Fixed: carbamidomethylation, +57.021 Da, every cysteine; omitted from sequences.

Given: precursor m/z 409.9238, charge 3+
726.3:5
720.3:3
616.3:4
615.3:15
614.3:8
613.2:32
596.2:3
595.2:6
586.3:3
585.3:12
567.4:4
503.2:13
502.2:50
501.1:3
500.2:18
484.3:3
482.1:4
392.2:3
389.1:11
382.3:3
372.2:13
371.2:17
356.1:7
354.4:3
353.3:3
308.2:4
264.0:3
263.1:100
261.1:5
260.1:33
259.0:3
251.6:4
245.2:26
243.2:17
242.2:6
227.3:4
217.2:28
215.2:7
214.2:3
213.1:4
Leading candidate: KIEELILELK
Match probability: 99%
Mods: none
Chemical formula: C57H102N12O17
Monoisotopic mass: 1226.7486 Da
Error: +0.8 ppm
Share of listed intensity explained: 48%
Cleavages seen: 6 of 9
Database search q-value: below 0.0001
Species: Bacillus subtilis
Precursor neutral mass: 1226.750 Da
Explained peaks: y(4)++ at 251.6, y(2)+ at 260.1, y(5)++ at 308.2, b(3)+ at 371.2, y(3)+ at 389.1, b(4)-H2O+ at 482.1, b(4)+ at 500.2, b(4)+ iso1 at 501.1, y(4)+ at 502.2, y(4)+ iso1 at 503.2, a(5)+ at 585.3, b(5)-H2O+ at 595.2, b(5)+ at 613.2, b(5)+ iso1 at 614.3, y(5)+ at 615.3, y(5)+ iso1 at 616.3, b(6)+ at 726.3

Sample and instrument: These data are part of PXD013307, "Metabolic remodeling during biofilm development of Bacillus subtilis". The biological source of the sample is Bacillus subtilis subsp. subtilis NCIB 3610 = ATCC 6051 = DSM 10. Conditions of this sample: strain: NCIB 3610; material: pellicle biofilm cells; time: 32 h. Proteins were subjected to digestion with trypsin. MS2 fragmentation method: HCD. Fragments were measured at unit resolution, so match them within 0.5 m/z.